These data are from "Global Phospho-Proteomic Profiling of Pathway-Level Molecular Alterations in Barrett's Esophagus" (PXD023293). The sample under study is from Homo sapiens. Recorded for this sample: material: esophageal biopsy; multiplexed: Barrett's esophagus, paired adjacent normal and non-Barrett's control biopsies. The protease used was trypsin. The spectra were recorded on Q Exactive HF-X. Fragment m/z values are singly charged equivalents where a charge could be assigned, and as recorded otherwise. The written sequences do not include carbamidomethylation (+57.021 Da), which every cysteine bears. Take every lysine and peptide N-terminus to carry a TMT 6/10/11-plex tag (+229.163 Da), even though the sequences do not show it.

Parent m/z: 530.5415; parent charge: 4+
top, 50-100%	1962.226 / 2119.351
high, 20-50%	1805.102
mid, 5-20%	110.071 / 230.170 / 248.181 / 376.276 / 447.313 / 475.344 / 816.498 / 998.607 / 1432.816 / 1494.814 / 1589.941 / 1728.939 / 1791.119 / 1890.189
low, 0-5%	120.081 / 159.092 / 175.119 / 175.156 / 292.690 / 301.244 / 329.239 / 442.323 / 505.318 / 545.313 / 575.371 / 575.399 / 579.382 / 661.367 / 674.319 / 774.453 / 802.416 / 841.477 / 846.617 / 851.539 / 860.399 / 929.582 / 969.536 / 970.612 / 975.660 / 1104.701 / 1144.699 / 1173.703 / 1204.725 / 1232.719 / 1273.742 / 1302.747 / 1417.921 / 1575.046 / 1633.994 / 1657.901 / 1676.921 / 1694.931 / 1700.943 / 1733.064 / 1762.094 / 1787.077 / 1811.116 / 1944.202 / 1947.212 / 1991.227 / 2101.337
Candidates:
1) VLHFDQVTENTTEK, probability 90%
PTMs: only the fixed ones
Chemical formula: C88[13C]8H153N21[15N]2O30
Calculated mass: 2118.1363 Da
Matched intensity: 14%
Backbone bonds with an ion: 7 of 13
From protein: Serpin B4 (SERPINB4, P48594)
Order not shown by the fragments: F4-D5, V7-T12
Ions assigned: y1 = 376.28; y2 = 505.32; b1 = 329.24; b2 = 442.32; b3 = 579.38; b5 = 841.48; b6 = 969.54; a1 = 301.24; imm H = 110.07; imm F = 120.08; intact tag = 230.17